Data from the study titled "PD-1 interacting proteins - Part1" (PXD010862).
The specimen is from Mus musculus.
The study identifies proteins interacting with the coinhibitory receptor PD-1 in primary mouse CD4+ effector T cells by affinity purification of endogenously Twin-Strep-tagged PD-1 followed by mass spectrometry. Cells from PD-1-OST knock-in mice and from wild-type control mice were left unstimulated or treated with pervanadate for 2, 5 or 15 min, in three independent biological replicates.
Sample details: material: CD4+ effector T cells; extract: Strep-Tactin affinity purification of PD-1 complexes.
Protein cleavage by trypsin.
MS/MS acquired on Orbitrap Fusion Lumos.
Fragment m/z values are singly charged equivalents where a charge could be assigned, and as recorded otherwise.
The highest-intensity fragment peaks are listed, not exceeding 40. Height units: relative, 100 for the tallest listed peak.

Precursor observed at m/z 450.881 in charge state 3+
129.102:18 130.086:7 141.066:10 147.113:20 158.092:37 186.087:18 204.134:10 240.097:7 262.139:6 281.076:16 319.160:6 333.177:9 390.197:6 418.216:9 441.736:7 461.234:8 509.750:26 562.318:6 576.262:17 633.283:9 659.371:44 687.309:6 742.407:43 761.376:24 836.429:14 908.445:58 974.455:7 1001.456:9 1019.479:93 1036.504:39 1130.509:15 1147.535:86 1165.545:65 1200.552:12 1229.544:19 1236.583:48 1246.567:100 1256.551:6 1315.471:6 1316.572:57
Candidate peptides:
- NAEQFK(cam)DQADK - likely
Precursor neutral mass: 1349.621 Da
Annotation: 1019.48 = y8-NH3; 1147.54 = y9-H2O; 1165.55 = y9; 908.45 = y7; 1236.58 = y10; 1036.50 = y8; 158.09 = a2; 509.75 = y8-H2O++; 761.38 = y6; 147.11 = y1; 129.10 = y1-H2O; 186.09 = b2; 576.26 = y5; 333.18 = y3; 461.23 = y4; 130.09 = y1-NH3; 262.14 = y2